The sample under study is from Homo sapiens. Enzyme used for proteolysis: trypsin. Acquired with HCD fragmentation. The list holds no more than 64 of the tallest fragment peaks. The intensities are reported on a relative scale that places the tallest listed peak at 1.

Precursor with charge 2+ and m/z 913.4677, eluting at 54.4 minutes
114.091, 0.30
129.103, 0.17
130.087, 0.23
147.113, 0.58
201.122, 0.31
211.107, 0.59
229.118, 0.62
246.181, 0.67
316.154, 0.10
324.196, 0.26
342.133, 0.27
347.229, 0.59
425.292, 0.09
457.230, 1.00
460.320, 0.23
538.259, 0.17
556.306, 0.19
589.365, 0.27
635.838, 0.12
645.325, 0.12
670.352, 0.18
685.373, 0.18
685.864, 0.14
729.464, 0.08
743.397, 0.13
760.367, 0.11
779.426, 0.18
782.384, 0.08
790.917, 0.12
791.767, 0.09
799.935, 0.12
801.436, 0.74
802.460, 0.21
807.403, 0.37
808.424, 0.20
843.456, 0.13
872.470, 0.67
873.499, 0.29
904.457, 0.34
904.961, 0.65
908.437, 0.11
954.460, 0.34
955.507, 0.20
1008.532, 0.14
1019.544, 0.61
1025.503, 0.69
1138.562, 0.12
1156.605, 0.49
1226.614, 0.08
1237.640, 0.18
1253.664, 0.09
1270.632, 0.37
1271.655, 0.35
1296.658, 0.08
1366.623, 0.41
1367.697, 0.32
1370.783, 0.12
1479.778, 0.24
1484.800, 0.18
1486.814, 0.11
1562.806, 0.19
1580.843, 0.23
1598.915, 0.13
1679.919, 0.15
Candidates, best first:
- [+42.0106]-VSLDVNHFAPDELTVK (prob. 0.99)
PTMs: acetylation on the N-terminus
Formula: C82H128N20O27
Calculated monoisotopic mass: 1824.9258 Da
Precursor error: -2.7 ppm
Cleavages seen: 12 of 15
Source protein: Heat shock protein beta-1 (HSPB1, P04792)
Taxon: Homo sapiens
Order taken from the database: V1-S2, L3-D4, P10-D11
Peaks accounted for: 114.091 = a1 | 129.103 = y1-H2O | 130.087 = y1-NH3 | 147.113 = y1 | 201.122 = a2 | 211.107 = b2-H2O | 229.118 = b2 | 246.181 = y2 | 324.196 = b3-H2O | 347.229 = y3 | 457.230 = b4 | 460.320 = y4 | 556.306 = b5 | 589.365 = y5 | 670.352 = b6 | 782.384 = b14-NH3++ | 790.917 = y14-NH3++ | 801.436 = y7 | 807.403 = b7 | 872.470 = y8 | 904.457 = p-H2O++ | 904.961 = p-NH3++ | 954.460 = b8 | 1019.544 = y9 | 1025.503 = b9 | 1156.605 = y10 | 1270.632 = y11 | 1366.623 = b12